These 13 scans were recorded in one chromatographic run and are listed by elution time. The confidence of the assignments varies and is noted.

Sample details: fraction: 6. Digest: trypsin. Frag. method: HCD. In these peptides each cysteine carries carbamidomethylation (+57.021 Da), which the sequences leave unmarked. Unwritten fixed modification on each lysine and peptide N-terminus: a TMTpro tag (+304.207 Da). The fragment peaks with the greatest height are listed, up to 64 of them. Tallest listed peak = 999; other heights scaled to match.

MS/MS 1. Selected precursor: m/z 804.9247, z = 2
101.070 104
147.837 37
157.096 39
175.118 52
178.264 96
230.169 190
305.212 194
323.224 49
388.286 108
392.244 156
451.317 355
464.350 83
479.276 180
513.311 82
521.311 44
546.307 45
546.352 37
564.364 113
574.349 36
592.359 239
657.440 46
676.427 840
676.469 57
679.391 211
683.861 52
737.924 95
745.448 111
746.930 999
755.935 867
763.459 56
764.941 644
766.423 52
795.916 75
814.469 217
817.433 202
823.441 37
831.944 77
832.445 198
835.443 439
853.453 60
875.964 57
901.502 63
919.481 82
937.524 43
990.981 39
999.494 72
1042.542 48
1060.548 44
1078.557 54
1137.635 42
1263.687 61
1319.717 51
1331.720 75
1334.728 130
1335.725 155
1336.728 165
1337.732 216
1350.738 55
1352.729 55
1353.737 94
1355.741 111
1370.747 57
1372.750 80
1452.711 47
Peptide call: SSISSS[+79.9663]PQK - probable, 95%; else SSISS[+79.9663]SPQK - outside chance, 5%
Localization is not certain.
Mods: phosphorylation on S6
Theoretical neutral mass: 1607.8417 Da
Fragment assignments (best match):
755.935,prec-H3PO4^2
676.427,y3
835.443,b6-H3PO4
451.317,y1
592.359,b3
679.391,b4
305.212,intact tag
479.276,b2
392.244,b1
564.364,a3
745.448,y4-H3PO4
101.070,immonium Q
795.916,prec-H2O^2
766.423,b5
1060.548,b8-H3PO4
574.349,b3-H2O

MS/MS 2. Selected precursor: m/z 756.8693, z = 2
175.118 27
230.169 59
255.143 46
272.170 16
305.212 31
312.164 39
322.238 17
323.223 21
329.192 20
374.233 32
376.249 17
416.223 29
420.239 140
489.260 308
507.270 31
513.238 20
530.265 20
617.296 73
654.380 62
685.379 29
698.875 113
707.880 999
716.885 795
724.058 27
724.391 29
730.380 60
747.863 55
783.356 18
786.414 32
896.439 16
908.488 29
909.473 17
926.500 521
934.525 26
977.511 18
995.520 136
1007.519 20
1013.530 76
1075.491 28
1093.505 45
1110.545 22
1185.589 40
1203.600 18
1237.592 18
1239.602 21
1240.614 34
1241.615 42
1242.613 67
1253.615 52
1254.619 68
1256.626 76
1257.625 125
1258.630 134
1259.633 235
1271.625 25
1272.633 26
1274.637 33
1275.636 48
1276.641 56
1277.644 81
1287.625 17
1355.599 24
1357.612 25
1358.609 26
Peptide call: DS[+79.9663]PVLSNSGPR - secure, 99%
Mods: phosphorylation on S2
Theoretical neutral mass: 1511.7306 Da
Fragment assignments:
707.880,prec-H3PO4^2
926.500,y9
489.260,b2-H3PO4
420.239,b1
995.520,y10-H3PO4
617.296,y6
730.380,y7
747.863,prec-H2O^2
255.143,y2-NH3
1093.505,y10
312.164,y3-NH3
305.212,intact tag
416.223,y4
908.488,y9-H2O
685.379,b4-H3PO4
1075.491,y10-H2O
175.118,y1
530.265,y5
329.192,y3
513.238,y5-NH3
783.356,b4
909.473,y9-NH3
272.170,y2
896.439,b5

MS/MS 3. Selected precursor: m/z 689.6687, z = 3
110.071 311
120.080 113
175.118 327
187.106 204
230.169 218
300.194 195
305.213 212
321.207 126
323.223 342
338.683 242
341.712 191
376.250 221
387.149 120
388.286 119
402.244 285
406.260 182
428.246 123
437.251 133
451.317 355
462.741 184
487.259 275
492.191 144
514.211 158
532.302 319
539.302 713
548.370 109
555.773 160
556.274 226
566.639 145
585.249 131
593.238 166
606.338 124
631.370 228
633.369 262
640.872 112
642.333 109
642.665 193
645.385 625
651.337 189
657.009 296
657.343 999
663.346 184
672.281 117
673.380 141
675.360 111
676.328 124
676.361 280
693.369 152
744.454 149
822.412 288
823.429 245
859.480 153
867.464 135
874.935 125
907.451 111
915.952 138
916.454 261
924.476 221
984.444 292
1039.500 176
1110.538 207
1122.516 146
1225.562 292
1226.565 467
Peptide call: GTS[+79.9663]LVDADTFHHQVR - favoured, 75%; else GT[+79.9663]SLVDADTFHHQVR - outside chance, 20%
Localization is not certain.
Fragment assignments (best match):
539.302,y4
645.385,b4-H3PO4
1226.565,b9-H2O
175.118,y1
532.302,b3-H3PO4
110.071,immonium H
657.009,prec-H3PO4^3
1225.562,y10
402.244,y3
676.361,y5
823.429,y6
338.683,y5^2
924.476,y7
305.213,intact tag
1110.538,y9
462.741,y7^2
1039.500,y8
555.773,y9^2
859.480,b6-H3PO4
744.454,b5-H3PO4
120.080,immonium F
907.451,y7-NH3

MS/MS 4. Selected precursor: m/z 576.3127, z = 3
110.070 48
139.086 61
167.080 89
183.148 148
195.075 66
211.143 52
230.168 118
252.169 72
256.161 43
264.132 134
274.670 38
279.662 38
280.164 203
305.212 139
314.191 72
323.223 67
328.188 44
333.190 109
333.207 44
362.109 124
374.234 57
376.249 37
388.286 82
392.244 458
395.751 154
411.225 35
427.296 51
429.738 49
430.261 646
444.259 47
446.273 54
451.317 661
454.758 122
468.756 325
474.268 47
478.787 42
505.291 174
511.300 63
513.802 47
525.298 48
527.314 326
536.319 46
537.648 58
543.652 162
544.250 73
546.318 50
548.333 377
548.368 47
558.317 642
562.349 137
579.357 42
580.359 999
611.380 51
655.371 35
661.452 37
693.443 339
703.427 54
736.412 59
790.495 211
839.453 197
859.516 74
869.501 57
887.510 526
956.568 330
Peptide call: SPS[+79.9663]PPSPIEK - uncertain, 60%; else SPSPPS[+79.9663]PIEK - outside chance, 20%; else SPSPPS[+79.9663]PLEK - outside chance, 20%
Fragment assignments (best match):
580.359,y2
451.317,y1
430.261,y5-H2O^2
558.317,b3-H3PO4
392.244,b1
693.443,y3
956.568,y6-H2O
527.314,y7-H2O^2
790.495,y4
839.453,b6-H3PO4
543.652,prec-H3PO4^3
395.751,y4^2
183.148,internal PI-CO
305.212,intact tag
562.349,y2-H2O
362.109,internal PS[+79.9663]P
859.516,y5-H2O
211.143,internal PI
536.319,y7^2
478.787,y6-H2O^2
655.371,b4-H3PO4

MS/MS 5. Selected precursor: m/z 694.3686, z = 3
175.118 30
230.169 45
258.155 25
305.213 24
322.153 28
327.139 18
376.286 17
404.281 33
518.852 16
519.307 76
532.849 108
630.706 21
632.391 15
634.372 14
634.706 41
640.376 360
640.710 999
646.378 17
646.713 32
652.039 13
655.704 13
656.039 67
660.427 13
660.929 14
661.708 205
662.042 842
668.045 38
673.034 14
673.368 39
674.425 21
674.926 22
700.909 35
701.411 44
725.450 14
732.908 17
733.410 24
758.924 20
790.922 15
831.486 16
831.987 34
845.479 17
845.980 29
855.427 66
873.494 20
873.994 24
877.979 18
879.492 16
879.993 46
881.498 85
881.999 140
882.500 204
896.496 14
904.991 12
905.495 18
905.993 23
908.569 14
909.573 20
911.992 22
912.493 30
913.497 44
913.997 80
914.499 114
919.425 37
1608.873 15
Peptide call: VDLKPSVTS[+79.9663]GSM[+15.9949]R - outside chance, 30%; else VDLKPSVTSGS[+79.9663]M[+15.9949]R - outside chance, 25%; else VDLKPSVT[+79.9663]SGSM[+15.9949]R - outside chance, 15%; else anything else - outside chance, 30%
Localization is not certain.
Fragment assignments (best match):
661.708,prec-H3PO4^3
532.849,b4^2
519.307,b2
919.425,y9-H3PO4
404.281,b1
175.118,y1
322.153,y2
258.155,y2-CH4SO
733.410,y11-H3PO4^2+i
305.213,intact tag
674.926,b7^2+i
674.425,b7^2
376.286,a1
732.908,y11-H3PO4^2
831.486,b11-H3PO4^2
632.391,b3
673.034,prec-CH4SO^3

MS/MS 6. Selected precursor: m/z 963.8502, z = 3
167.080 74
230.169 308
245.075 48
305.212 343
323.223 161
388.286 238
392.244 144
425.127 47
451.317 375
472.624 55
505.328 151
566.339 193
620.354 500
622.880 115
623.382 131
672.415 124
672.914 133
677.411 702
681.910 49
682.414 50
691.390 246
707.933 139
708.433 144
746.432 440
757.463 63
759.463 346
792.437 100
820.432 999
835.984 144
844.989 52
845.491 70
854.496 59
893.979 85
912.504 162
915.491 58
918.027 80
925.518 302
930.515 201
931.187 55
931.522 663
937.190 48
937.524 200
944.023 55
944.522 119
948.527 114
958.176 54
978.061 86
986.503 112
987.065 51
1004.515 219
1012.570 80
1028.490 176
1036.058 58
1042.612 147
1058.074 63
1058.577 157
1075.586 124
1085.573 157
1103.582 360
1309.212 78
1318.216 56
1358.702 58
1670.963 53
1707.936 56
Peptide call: SLDAEPSVPSAAKPSS[+79.9663]PEK - probable, 95%
Mods: phosphorylation on S16
Theoretical neutral mass: 2888.5354 Da
Fragment assignments:
820.432,b5
677.411,y3
931.522,b13^2
620.354,b3
746.432,y4-H3PO4
451.317,y1
1103.582,b8
759.463,internal PSAAK
305.212,intact tag
691.390,b4
1004.515,b7
930.515,y6-H3PO4
1028.490,y6
1085.573,b8-H2O
1058.577,b16-H3PO4^2+i
505.328,b2
392.244,b1
1075.586,a8
986.503,b7-H2O
792.437,a5
893.979,y11^2
845.491,y11-H3PO4^2+i
1058.074,b16-H3PO4^2
1358.702,b11
931.187,prec-H3PO4^3
958.176,prec-NH3^3
844.989,y11-H3PO4^2
682.414,y7-H3PO4^2+i
681.910,y7-H3PO4^2

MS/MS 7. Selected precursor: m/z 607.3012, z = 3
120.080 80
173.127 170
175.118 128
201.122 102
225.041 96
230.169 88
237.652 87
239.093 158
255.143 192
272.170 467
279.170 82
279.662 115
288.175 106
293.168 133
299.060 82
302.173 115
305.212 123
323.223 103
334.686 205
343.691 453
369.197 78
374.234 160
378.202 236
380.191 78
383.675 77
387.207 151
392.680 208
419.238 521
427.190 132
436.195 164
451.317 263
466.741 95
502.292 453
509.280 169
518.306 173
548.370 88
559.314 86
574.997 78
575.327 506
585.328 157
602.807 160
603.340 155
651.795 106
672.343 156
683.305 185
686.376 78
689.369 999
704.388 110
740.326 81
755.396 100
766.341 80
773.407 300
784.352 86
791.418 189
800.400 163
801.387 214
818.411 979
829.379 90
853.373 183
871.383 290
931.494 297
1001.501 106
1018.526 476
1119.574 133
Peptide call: S[+79.9663]QTTSLENGVFPR - secure, 99%
Mods: phosphorylation on S1
Theoretical neutral mass: 1818.8838 Da
Fragment assignments:
689.369,y6
818.411,y7
419.238,y3
575.327,y5
1018.526,y9
272.170,y2
502.292,b2-H3PO4
931.494,y8
871.383,b5-H2O
801.387,y7-NH3
255.143,y2-NH3
791.418,b5-H3PO4
683.305,b3-H2O
518.306,y4
173.127,internal SL-CO
800.400,y7-H2O
672.343,y6-NH3
603.340,b3-H3PO4
1119.574,y10
175.118,y1
305.212,intact tag
704.388,b4-H3PO4
1001.501,y9-NH3
201.122,internal SL
784.352,b4-H2O
120.080,immonium F

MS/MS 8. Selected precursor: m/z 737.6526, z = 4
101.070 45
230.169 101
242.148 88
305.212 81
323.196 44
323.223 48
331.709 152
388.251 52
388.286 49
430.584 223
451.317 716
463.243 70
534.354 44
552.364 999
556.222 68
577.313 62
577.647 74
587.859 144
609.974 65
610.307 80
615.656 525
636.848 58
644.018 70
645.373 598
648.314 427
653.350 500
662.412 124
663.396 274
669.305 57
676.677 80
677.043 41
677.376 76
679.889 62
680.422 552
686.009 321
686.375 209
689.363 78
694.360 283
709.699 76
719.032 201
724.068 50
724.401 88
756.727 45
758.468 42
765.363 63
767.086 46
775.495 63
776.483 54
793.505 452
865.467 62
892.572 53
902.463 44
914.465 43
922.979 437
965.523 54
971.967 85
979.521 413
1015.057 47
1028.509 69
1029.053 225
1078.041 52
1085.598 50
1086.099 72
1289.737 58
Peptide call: S[+79.9663]RPKDDPEVDDLVLQTK - probable, 95%
Mods: phosphorylation on S1
Theoretical neutral mass: 2946.5885 Da
Fragment assignments:
552.364,y2
451.317,y1
645.373,b6-H3PO4^2
680.422,y3
793.505,y4
922.979,b11-H3PO4^2
648.314,b11^3
979.521,b12-H3PO4^2
686.009,b12^3
694.360,b6^2
663.396,y3-NH3
1029.053,b13-H3PO4^2
719.032,b13^3
331.709,y3-H2O^2
587.859,b5-H3PO4^2
662.412,y3-H2O
242.148,internal LQ
971.967,b11^2
305.212,intact tag
610.307,b10^3+i
1086.099,b14-H3PO4^2+i
463.243,b6^3
1028.509,b12^2
556.222,internal PEVDD
609.974,b10^3
775.495,y4-H2O
865.467,b10-H3PO4^2
1289.737,b6-H3PO4
636.848,b5^2
669.305,internal PEVDDL
776.483,y4-NH3
892.572,y5
1078.041,b13^2
388.251,y4-H2O^2
1085.598,b14-H3PO4^2
756.727,b14^3
101.070,immonium Q
534.354,y2-H2O

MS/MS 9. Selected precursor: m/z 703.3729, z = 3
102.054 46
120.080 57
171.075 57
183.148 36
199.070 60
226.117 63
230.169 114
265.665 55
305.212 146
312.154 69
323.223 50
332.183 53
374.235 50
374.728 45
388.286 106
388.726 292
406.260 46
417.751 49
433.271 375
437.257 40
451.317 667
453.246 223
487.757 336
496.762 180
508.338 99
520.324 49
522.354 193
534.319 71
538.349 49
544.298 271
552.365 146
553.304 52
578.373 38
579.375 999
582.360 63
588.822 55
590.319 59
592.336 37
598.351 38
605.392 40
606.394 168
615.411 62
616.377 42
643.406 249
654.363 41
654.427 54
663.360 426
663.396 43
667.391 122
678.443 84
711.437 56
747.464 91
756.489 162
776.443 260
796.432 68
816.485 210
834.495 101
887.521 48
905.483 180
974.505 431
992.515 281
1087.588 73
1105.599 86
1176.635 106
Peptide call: TQEIESLASS[+79.9663]VGAK - probable, 90%; else TQEIESLAS[+79.9663]SVGAK - outside chance, 5%
Localization is not certain.
Mods: phosphorylation on S10
Theoretical neutral mass: 2107.1059 Da
Fragment assignments (best match):
579.375,y3
451.317,y1
974.505,b6-H2O
663.360,b3
992.515,b6
776.443,b4
522.354,y2
905.483,b5
305.212,intact tag
1176.635,b8
834.495,y6-H3PO4
747.464,y5-H3PO4
1105.599,b7
678.443,y4
1087.588,b7-H2O
534.319,b2
374.235,y5-H3PO4^2
417.751,y6-H3PO4^2
102.054,immonium E
406.260,b1

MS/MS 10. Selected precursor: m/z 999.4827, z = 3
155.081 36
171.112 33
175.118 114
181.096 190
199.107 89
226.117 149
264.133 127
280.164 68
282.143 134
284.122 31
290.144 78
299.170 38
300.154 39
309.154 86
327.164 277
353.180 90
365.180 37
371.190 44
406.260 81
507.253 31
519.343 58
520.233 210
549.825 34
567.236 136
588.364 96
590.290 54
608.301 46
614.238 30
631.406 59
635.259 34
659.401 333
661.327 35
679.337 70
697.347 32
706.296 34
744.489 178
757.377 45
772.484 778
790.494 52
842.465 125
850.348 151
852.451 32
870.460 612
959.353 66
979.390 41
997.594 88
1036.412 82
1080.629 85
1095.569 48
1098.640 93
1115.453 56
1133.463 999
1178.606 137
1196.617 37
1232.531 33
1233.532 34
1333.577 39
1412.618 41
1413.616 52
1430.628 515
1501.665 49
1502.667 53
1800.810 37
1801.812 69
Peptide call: TLS[+79.9663]ALPQTPTTAPTVPGEGSADTEDR - secure, 98%
Mods: phosphorylation on S3
Theoretical neutral mass: 2995.4348 Da
Fragment assignments:
1133.463,y11
772.484,b5-H3PO4
870.460,b5
1430.628,y14
659.401,b4-H3PO4
327.164,internal PQT
520.233,y4
181.096,internal TP-H2O
850.348,y8
226.117,internal PQ
1178.606,b8-H2O
567.236,y11^2
282.143,internal TPT-H2O
842.465,a5
175.118,y1
588.364,b3-H3PO4
1098.640,b8-H3PO4
199.107,internal TP
997.594,b7-H3PO4
309.154,internal PQT-H2O
1036.412,y10
406.260,b1
290.144,y2
1801.812,y18+i
519.343,b2
1115.453,y11-H2O
1502.667,y15+i
1413.616,y14-NH3
1501.665,y15
1095.569,b7
757.377,b4
371.190,internal PTTA
1412.618,y14-H2O
979.390,y9
1333.577,y13
300.154,internal TPT
1196.617,b8
1800.810,y18
155.081,internal PG
635.259,y5
1233.532,y12+i
706.296,y6
1232.531,y12
171.112,internal TP-CO
852.451,b5-H2O
284.122,internal PGE

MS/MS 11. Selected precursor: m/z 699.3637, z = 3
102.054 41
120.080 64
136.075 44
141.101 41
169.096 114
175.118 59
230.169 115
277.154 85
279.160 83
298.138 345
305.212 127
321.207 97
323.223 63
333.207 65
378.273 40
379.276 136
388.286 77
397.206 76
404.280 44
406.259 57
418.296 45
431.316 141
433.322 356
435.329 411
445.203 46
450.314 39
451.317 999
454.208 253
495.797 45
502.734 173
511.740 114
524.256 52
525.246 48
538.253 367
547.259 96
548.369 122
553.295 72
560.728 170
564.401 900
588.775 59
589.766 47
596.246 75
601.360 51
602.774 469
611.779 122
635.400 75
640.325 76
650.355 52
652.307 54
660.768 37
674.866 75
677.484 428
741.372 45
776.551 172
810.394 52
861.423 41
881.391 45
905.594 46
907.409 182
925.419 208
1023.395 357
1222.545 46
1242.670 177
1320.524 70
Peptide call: TM[+15.9949]STS[+79.9663]DPAEVLIK - probable, 95%
Mods: oxidation on M2 and phosphorylation on S5
Theoretical neutral mass: 2095.0769 Da
Fragment assignments:
451.317,y1
564.401,y2
677.484,y3
1023.395,b6
298.138,internal PAE
925.419,b6-H3PO4
776.551,y4
305.212,intact tag
640.325,b3
397.206,internal PAEV
553.295,b2
1320.524,b9
406.259,b1
810.394,b5-H3PO4
905.594,y5
1222.545,b9-H3PO4
741.372,b4
102.054,immonium E

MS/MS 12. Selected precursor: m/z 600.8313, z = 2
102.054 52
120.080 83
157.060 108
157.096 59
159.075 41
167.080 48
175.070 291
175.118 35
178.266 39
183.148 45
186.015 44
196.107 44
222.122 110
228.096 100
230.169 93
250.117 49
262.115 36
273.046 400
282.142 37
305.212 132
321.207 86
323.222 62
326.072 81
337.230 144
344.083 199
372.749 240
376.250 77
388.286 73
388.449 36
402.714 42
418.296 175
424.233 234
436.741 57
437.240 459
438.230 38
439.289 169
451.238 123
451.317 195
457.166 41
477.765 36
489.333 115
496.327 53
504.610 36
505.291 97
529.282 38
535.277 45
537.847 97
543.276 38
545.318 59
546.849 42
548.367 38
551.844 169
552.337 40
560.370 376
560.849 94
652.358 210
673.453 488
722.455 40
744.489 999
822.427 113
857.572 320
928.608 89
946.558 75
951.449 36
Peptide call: LAALALASS[+79.9663] - favoured, 75%; else LAALALAS[+79.9663]S - outside chance, 25%
Localization is not certain.
Fragment assignments (best match):
744.489,b5
673.453,b4
273.046,y2
560.370,b3
857.572,b6
175.070,y2-H3PO4
344.083,y3
418.296,b1
551.844,prec-H3PO4^2
305.212,intact tag
489.333,b2
928.608,b7
326.072,y3-H2O
186.015,y1
457.166,y4
159.075,internal AS

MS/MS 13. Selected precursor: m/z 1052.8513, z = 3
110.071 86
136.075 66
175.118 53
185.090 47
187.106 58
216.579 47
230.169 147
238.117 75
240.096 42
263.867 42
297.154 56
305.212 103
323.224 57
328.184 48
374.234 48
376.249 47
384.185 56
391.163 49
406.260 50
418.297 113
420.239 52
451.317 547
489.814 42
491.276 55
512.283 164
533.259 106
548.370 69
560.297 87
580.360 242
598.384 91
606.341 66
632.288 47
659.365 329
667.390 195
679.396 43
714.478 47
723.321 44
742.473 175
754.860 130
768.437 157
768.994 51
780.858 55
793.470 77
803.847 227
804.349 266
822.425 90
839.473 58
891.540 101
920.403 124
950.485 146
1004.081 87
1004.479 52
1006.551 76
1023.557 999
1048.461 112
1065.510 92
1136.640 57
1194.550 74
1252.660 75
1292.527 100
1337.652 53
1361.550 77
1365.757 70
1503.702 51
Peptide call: DAS[+79.9663]VYQDESNLSVLDIPSATSEK - secure, 99%
Mods: phosphorylation on S3
Theoretical neutral mass: 3155.5408 Da
Fragment assignments:
1023.557,y7
451.317,y1
659.365,b4-H3PO4
580.360,y2
667.390,y3
512.283,y7^2
768.437,y4
950.485,b6-H3PO4
920.403,b5
1048.461,b6
305.212,intact tag
1292.527,b8
1065.510,b7-H3PO4
822.425,b5-H3PO4
560.297,b3-H3PO4
1361.550,b9-H2O
1194.550,b8-H3PO4
136.075,immonium Y
187.106,internal SV
839.473,y5
1136.640,y8
491.276,b2
420.239,b1
328.184,internal VLD
185.090,internal PS